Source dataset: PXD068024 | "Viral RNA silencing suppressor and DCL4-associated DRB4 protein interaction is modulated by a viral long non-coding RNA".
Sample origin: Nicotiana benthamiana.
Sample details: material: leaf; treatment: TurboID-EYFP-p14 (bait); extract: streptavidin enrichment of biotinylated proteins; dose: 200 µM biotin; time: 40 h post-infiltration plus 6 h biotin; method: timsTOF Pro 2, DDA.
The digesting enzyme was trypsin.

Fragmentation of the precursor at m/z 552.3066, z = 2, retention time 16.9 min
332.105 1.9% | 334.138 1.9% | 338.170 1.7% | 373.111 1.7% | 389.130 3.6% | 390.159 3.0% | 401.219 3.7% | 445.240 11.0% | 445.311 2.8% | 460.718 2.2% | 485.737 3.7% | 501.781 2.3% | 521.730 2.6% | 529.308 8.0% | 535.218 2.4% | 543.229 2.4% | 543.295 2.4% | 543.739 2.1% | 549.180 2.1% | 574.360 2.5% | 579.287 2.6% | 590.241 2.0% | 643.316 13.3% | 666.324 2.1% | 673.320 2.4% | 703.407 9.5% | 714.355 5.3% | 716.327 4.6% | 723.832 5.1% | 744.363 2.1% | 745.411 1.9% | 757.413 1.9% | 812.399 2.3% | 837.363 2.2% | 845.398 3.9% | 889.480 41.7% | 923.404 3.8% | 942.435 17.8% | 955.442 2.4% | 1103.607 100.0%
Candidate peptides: {"TLWEEGLKK": "very strong"}
Elemental formula: C51H82N12O15
Error: -3.3 ppm
Bond coverage: 6 of 8
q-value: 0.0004
Neutral mass: 1102.599 Da
Residues the ladder does not order: L7-K9
Fragment ions: 401.219 -> b3, 445.240 -> y7²⁺, 445.311 -> y4, 501.781 -> y8²⁺, 543.295 -> parent-H2O²⁺, 574.360 -> y5, 703.407 -> y6, 716.327 -> b6, 889.480 -> y7, 1103.607 -> parent